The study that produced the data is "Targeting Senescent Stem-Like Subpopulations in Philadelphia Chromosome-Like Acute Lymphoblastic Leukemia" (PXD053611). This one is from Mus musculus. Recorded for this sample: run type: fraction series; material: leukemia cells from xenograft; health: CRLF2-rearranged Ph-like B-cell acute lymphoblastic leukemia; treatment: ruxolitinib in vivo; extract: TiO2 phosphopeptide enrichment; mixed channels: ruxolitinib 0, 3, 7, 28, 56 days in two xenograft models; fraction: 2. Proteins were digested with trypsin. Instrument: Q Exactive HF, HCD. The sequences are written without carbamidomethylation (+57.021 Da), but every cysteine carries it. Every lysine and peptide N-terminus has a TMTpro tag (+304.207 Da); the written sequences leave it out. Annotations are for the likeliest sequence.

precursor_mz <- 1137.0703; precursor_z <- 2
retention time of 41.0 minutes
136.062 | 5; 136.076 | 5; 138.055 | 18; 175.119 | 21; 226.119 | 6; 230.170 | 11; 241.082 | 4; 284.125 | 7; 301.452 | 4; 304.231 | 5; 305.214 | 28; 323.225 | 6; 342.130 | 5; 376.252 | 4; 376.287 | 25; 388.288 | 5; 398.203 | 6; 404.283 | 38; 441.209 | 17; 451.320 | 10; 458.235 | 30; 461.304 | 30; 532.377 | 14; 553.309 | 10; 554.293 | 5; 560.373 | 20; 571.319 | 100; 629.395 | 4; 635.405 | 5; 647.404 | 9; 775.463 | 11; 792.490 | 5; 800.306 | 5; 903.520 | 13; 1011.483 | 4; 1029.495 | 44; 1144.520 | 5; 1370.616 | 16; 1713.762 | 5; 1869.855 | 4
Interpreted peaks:
571.319 y5
1029.495 y9
404.283 b1
458.235 y4
461.304 b2
305.214 whole tag
376.287 a1
175.119 y1
560.373 b3
441.209 y4-NH3
1370.616 y12
532.377 a3
903.520 b6
775.463 b5
553.309 y5-H2O
647.404 b4
284.125 internal PGE
226.119 internal QP
1713.762 y15
554.293 y5-NH3
1144.520 y10
342.130 internal PED
629.395 b4-H2O
1869.855 y17
1011.483 y9-H2O
Peptide: VGVSQQPEDSQQDLPGER
Match probability: 99%
Matched intensity: 83% | Residues whose order the peaks leave open: P7-E8, S10-D13, P15-E17